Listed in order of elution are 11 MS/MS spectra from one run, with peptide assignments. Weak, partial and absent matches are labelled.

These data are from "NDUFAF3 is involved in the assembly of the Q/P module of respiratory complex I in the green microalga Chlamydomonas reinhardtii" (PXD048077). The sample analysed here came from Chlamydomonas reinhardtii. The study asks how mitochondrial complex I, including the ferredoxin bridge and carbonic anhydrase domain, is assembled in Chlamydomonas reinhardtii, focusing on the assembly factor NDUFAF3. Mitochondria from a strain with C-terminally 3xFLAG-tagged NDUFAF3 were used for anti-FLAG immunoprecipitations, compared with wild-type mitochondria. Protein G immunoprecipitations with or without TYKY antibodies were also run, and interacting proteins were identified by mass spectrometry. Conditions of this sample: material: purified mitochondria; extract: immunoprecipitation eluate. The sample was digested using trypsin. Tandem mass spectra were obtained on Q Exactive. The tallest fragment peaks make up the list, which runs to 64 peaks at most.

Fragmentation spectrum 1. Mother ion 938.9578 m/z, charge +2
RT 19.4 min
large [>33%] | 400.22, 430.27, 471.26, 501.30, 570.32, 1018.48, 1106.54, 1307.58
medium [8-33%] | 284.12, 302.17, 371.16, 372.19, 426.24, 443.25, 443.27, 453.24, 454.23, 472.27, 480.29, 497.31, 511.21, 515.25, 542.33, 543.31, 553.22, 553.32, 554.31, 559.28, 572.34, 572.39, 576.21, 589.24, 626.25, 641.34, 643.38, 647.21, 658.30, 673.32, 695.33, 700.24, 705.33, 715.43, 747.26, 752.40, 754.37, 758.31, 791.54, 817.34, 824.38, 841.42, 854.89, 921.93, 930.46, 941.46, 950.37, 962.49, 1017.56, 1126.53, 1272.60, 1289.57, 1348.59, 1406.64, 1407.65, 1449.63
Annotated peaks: 430.27 = y4+; 570.32 = b6+; 501.30 = y5+; 1018.48 = y11+; 400.22 = int. VSNV; 1307.58 = y14+; 471.26 = b5+; 572.34 = y6+; 454.23 = b5-NH3+; 1289.57 = y14-H2O+; 695.33 = y15-NH3++; 1406.64 = y15+; 453.24 = b5-H2O+; 754.37 = b8-H2O+; 542.33 = a6+; 643.38 = y7+; 372.19 = b4+
Peptide: AVSNVVDSSGC(+57.02)SAAAAPVSK (high)
Error: +0.7 ppm | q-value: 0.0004

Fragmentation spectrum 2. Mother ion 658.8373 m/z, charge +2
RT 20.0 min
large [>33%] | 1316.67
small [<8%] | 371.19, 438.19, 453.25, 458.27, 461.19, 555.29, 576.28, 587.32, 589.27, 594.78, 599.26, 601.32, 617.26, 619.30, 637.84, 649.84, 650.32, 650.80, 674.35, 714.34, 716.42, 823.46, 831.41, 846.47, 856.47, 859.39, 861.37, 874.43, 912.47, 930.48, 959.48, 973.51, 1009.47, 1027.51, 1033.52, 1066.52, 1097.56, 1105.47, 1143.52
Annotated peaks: 650.32 = prec-NH3++; 649.84 = prec-H2O++; 461.19 = b4+; 594.78 = y11++; 599.26 = b6-H2O+; 859.39 = b8+; 587.32 = y5+; 856.47 = y8+; 617.26 = b6+; 458.27 = y4+
Peptide: KGC(+57.02)DGVLEVPSR (high)
Error: +3.5 ppm | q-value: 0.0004

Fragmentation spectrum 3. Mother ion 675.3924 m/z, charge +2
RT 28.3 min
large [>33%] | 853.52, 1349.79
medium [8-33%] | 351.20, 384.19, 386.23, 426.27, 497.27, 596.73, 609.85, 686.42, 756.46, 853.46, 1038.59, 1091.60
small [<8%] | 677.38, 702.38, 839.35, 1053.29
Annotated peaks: 1349.79 = prec+; 853.52 = y9+; 1038.59 = y11+; 497.27 = b5+; 609.85 = y13-H2O++; 384.19 = int. PTGQ; 351.20 = b4-H2O+; 756.46 = y8+
Peptide: LPTGQPAPGTLGIK (low)

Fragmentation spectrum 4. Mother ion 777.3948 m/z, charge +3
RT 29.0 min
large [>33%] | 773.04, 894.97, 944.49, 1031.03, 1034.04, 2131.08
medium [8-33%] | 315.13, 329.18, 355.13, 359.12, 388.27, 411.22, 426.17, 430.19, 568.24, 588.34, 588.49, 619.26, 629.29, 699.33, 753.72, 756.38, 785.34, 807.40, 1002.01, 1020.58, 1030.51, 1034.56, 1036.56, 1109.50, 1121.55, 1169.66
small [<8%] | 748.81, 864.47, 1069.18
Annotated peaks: 2131.08 = y20+; 894.97 = y16++; 944.49 = y17++; 1030.51 = y19++; 1002.01 = y18++; 785.34 = b9+; 426.17 = b5-NH3+; 1121.55 = y21-NH3++; 315.13 = int. AEN
Peptide: AQAGDVDGAIAENVKVQM(+15.99)EQLK (high)
Error: +1.8 ppm | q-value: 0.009

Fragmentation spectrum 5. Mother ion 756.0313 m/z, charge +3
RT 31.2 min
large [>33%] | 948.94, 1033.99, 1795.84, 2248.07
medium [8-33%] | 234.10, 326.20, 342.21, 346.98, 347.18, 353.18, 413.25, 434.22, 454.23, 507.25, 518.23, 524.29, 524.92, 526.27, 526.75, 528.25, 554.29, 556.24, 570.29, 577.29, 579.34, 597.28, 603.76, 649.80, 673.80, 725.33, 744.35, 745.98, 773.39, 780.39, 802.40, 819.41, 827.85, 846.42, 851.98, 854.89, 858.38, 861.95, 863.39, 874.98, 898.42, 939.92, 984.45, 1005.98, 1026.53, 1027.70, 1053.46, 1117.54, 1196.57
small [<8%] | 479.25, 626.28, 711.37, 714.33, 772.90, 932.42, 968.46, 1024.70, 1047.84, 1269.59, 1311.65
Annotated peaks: 948.94 = y16++; 1795.84 = y15+; 1033.99 = y18++; 454.23 = b5-NH3+; 649.80 = b12++; 898.42 = y15++; 526.75 = b10-H2O++; 434.22 = y7++; 524.29 = b6-H2O+; 353.18 = b4-NH3+; 939.92 = y16-H2O++; 819.41 = b8+; 554.29 = y4+; 780.39 = y6+; 1053.46 = b10-NH3+; 1196.57 = y10+; 968.46 = y8+
Peptide: QAGLTAYNHNLDTSPEFYPK (high)
Error: +0.8 ppm | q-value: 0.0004

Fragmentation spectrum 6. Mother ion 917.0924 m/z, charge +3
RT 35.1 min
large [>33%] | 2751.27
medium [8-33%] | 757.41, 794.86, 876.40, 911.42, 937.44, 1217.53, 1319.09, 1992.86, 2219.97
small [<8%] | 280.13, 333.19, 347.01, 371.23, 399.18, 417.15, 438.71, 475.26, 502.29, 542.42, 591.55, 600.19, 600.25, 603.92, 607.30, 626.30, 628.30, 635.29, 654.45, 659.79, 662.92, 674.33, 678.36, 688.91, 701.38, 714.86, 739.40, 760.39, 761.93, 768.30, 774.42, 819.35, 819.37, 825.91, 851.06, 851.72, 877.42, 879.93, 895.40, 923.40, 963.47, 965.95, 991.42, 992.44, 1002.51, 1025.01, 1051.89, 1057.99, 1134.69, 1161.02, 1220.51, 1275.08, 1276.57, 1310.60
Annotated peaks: 1217.53 = y12+; 911.42 = prec-NH3+++; 2219.97 = y20+; 1992.86 = y18+; 794.86 = y15++; 937.44 = b16++; 757.41 = b7+; 876.40 = y9+; 626.30 = b6-H2O+; 739.40 = b7-H2O+; 1161.02 = y21++; 819.37 = y8+; 991.42 = y10+; 1275.08 = y23++; 371.23 = int. IKE; 333.19 = y3+; 438.71 = y9++; 965.95 = b17++; 635.29 = y6+; 1057.99 = b19++; 475.26 = y5+; 879.93 = b15++
Peptide: ISLDTNLC(+57.02)MIKENPEDGPSC(+57.02)AATGR (very high)
Error: +1.3 ppm | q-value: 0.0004

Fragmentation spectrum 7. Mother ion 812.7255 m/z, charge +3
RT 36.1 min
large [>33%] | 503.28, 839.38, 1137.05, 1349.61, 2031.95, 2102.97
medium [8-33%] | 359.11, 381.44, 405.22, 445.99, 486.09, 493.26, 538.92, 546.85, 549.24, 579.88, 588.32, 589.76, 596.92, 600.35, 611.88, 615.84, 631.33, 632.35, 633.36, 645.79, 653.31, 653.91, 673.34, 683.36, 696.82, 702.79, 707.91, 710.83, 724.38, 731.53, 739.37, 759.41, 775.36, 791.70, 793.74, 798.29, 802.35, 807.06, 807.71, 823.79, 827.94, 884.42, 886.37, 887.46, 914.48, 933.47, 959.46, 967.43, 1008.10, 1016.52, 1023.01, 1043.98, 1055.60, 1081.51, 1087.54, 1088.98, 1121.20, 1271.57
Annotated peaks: 1349.61 = b13+; 2031.95 = y19+; 2102.97 = y20+; 839.38 = b16++; 503.28 = y5+; 1137.05 = y22++; 1016.52 = y9+; 775.36 = b15++; 405.22 = b4+; 807.06 = prec-NH3+++; 887.46 = y8+; 710.83 = b14++; 1087.54 = y10+; 759.41 = y7+; 967.43 = b18++
Peptide: YGLADVERGMDAAAEQQQGGLEK (high)
Error: +6.5 ppm | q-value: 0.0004

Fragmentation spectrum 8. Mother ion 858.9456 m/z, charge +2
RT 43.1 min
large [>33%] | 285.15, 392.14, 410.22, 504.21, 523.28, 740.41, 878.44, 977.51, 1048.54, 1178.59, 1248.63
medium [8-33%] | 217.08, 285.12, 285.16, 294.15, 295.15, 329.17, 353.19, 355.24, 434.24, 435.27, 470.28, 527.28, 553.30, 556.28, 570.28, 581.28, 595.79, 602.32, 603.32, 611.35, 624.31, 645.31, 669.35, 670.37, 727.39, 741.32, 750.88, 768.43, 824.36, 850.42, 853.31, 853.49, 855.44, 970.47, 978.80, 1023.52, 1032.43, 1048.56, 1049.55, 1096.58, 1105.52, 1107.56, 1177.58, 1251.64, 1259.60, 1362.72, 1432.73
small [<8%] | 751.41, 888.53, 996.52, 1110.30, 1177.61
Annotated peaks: 977.51 = y8+; 1248.63 = y11+; 523.28 = b6-NH3+; 1048.54 = y9+; 285.15 = b3+; 740.41 = b8+; 878.44 = y7+; 850.42 = prec-NH3++; 435.27 = y3+; 669.35 = b7+; 1432.73 = y13+; 1177.58 = y10+
Peptide: VNAALAEAVEANEFIR (high)
Error: -4.4 ppm | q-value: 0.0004

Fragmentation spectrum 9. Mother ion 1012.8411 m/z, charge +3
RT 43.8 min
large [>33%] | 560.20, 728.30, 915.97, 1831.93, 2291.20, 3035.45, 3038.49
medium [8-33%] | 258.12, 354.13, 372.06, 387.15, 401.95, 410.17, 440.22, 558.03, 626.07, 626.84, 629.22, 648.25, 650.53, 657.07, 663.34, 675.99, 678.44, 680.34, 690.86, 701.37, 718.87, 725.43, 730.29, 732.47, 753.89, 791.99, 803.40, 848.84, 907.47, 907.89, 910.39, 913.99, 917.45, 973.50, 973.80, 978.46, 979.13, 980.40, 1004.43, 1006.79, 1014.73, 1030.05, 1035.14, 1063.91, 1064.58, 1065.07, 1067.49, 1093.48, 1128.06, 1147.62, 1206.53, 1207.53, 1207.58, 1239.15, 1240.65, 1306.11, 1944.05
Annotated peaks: 2291.20 = y20+; 728.30 = b6-H2O+; 915.97 = y16++; 560.20 = b4+; 629.22 = b5-H2O+; 1239.15 = y22++; 690.86 = y12++; 1093.48 = b9+; 387.15 = int. QEE; 980.40 = b8+; 1064.58 = y19++
Peptide: (+42.01)-MQEESVYALIPQPQEVPQRPAMHTSK (high)
Error: +5.6 ppm | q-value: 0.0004

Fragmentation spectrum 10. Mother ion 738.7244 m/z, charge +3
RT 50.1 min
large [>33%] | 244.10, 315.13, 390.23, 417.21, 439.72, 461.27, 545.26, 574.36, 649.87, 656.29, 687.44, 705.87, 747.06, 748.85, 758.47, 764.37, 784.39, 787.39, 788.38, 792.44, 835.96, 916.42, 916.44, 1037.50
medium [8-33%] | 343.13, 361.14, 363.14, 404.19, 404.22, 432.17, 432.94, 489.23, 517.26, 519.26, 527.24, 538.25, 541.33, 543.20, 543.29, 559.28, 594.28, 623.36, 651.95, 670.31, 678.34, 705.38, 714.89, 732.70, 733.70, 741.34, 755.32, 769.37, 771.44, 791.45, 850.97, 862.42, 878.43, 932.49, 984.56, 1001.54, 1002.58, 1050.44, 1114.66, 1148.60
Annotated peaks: 687.44 = y7+; 649.87 = y13++; 758.47 = y8+; 787.39 = b8+; 545.26 = b6+; 916.42 = b9+; 574.36 = y6+; 656.29 = b7-H2O+; 461.27 = y5+; 390.23 = y4+; 705.87 = y14-NH3++; 705.38 = y14-H2O++; 361.14 = b4+; 527.24 = b6-H2O+; 769.37 = b8-H2O+; 1114.66 = y11+; 517.26 = a6+; 432.17 = b5+; 1001.54 = y10+
Peptide: SSADAIEIEPSINEALLAATAK (very high)
Error: +3.9 ppm | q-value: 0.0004

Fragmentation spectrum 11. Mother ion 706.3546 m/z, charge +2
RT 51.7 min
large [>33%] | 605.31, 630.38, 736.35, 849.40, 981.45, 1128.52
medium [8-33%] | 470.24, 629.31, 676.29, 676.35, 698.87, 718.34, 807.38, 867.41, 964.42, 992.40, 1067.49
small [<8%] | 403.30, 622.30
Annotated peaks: 981.45 = y8+; 736.35 = y6+; 1128.52 = y9+; 605.31 = y5+; 849.40 = y7-H2O+; 807.38 = b7+; 718.34 = y6-H2O+; 676.35 = b6+; 964.42 = y8-NH3+; 867.41 = y7+
Peptide: LGIFNMMSEELK (high)
Error: +4.2 ppm | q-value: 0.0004